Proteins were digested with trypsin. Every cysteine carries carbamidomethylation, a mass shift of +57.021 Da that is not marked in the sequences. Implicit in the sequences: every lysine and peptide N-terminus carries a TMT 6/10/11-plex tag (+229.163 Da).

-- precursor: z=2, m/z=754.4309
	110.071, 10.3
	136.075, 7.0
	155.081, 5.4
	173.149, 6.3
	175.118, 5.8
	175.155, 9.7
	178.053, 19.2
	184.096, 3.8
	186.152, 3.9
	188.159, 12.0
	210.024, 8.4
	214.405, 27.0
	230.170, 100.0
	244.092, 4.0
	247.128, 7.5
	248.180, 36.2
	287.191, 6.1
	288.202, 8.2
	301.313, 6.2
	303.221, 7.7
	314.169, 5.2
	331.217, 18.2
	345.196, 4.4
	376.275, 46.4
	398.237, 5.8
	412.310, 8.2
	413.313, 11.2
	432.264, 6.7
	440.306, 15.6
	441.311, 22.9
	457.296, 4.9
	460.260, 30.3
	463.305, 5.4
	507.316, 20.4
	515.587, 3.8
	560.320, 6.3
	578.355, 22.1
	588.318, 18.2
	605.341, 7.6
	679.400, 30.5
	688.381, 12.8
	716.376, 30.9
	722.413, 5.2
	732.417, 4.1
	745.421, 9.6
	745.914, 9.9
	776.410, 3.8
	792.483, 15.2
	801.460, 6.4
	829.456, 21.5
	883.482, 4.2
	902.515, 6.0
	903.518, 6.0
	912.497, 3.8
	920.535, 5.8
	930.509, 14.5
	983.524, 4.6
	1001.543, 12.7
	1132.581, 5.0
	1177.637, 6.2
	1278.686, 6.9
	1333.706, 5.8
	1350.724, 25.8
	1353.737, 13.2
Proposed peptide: TEQQLTAMK (confidence 99%)
Elemental formula: C59[13C]8H116N14[15N]2O20S
Calculated monoisotopic mass: 1506.8482 Da
Precursor mass error: -0.6 ppm
Intensity explained: 57%
Bond coverage: 8 of 8
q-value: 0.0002
Fragment annotation: {"230.170": "tag ion", "303.221": "a1", "331.217": "b1", "376.275": "y1", "432.264": "a2", "460.260": "b2", "507.316": "y2", "560.320": "a3", "578.355": "y3", "588.318": "b3", "679.400": "y4", "688.381": "a4", "716.376": "b4", "745.421": "prec-18(2+)", "745.914": "prec-17(2+)", "792.483": "y5", "801.460": "a5", "829.456": "b5", "902.515": "a6", "903.518": "y6-17", "912.497": "b6-18", "920.535": "y6", "930.509": "b6", "1001.543": "b7", "1132.581": "b8", "1177.637": "y8"}